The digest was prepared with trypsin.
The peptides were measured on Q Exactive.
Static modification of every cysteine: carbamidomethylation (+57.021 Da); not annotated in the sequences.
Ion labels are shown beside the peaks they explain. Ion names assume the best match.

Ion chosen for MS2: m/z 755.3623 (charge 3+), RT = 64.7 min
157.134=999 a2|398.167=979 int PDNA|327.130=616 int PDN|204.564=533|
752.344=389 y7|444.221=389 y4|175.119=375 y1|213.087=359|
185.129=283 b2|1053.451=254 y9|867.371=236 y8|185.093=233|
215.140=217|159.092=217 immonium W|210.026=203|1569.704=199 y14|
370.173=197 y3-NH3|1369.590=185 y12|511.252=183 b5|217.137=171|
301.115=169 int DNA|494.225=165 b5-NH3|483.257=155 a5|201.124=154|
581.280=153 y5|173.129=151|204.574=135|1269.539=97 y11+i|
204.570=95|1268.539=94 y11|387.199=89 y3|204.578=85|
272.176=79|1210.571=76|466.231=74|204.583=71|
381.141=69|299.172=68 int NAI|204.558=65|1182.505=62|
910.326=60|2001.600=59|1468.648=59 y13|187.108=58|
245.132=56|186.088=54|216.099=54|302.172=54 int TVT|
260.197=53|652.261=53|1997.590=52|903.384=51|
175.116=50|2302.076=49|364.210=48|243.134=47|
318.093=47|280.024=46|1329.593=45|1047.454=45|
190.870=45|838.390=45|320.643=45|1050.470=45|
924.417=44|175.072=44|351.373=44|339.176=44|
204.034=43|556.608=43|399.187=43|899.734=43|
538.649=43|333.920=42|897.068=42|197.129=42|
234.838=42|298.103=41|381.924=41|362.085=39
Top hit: AIPDNAITVTSQWDGNHGPDR (99%)
Mods: none | Formula: C96H146N30O34 | Calculated monoisotopic mass: 2263.0618 Da | Precursor mass error: +1.5 ppm | Bonds covered: 13 of 20 | Measured neutral mass: 2263.065 Da | Order not fixed by the main ion series: A1-I2, P3-N5, A6-I7, S11-Q12, G15-N16, P19-D20